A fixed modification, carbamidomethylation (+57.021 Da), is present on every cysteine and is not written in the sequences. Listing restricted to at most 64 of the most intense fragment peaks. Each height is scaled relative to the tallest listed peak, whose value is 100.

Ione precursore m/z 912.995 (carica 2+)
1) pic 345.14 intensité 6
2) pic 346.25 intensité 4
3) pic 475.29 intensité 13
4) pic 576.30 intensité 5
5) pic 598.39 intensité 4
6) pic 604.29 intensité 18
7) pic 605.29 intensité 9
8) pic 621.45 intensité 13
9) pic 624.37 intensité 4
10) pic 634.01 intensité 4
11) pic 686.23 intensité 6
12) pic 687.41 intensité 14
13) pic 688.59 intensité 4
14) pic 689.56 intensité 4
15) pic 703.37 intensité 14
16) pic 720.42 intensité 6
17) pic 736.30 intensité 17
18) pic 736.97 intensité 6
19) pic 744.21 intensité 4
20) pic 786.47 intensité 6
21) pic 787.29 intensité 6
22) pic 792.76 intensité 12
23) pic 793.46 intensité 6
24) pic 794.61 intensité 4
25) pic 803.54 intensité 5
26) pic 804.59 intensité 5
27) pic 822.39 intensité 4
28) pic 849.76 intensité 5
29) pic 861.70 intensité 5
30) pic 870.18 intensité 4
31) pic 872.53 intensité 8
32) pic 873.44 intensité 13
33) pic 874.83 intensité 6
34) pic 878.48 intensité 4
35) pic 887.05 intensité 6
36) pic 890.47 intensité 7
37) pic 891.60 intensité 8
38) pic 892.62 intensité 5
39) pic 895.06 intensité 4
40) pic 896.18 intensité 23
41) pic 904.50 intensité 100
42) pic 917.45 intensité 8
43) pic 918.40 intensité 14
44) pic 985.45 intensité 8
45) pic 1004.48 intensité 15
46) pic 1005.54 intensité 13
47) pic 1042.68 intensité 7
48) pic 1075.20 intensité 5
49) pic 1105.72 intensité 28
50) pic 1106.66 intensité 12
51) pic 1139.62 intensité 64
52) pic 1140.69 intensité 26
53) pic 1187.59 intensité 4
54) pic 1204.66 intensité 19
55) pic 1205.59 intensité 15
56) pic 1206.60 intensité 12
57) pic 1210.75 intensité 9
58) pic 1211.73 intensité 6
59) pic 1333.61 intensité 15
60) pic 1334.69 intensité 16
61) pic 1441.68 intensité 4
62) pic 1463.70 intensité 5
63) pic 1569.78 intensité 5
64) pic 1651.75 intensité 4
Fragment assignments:
345.14: y3+
475.29: b4-NH3+
604.29: b5-NH3+ or y5-NH3+
621.45: y5+ or b5+
703.37: b6-NH3+
720.42: b6+
736.30: y13++
792.76: y14++
793.46: a7+
804.59: b7-NH3+
890.47: b8-H2O+
891.60: b8-NH3+
892.62: b8-NH3+ M+1
917.45: y8+
1004.48: y9+
1105.72: y10+
1106.66: y10+ M+1
1204.66: y11+ or b11+
1333.61: y12+
1334.69: b12-NH3+
1463.70: b13-NH3+
Candidate: QILHEVTSPQAFEGLR (very strong, 99%)
Modifications: none
Formula: C81H129N23O25
Matched intensity: 35%
Bonds covered: 7 of 15
Neutral mass: 1823.975 Da
Order taken from the database: Q1-I2, E5-V6, P9-E13, G14-R16

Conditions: Recorded for this sample: organism: Azotobacter chroococcum; strain: NCIMB 8003; material: cells. Enzyme: trypsin. The instrument in this experiment was Orbitrap Fusion; ions were fragmented by CID. Fragment tolerance: 0.5 m/z.